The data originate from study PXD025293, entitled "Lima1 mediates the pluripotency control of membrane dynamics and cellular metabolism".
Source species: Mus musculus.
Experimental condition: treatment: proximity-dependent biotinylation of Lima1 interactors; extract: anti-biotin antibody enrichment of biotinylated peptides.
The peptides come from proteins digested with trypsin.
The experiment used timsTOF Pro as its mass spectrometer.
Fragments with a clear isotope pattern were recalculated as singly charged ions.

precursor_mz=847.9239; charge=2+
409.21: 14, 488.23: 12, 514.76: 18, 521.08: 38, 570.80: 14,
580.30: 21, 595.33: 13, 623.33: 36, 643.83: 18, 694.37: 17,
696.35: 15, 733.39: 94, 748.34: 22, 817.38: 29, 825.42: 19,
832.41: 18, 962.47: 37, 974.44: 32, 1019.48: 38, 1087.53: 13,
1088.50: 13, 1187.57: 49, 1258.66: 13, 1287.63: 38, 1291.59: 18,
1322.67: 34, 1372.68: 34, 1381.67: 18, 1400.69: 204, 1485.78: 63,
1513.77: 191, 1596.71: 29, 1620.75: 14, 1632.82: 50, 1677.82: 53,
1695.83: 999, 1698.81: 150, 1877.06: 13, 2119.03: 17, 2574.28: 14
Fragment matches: 409.21: y_3 | 733.39: y_6 | 1322.67: y_11 | 623.33: b_5 | 694.37: b_6 | 962.47: b_8 | 1187.57: b_10 | 643.83: b_11^2 | 1400.69: b_12 | 1513.77: b_13 | 595.33: a_5 | 1372.68: a_12 | 1485.78: a_13
Rank 1: WSVHIAMHPQVNIY - 99%
Modified residues: none; Mass error: -3.9 ppm; Cleavages seen: 8 of 13; Source protein: Fascin (Fscn1, Q61553); Protein positions: 132-145; Organism: Mus musculus; Observed mass: 1693.833 Da; Residues the ladder does not order: W1-V3, H4-I5, M7-H8, P9-Q10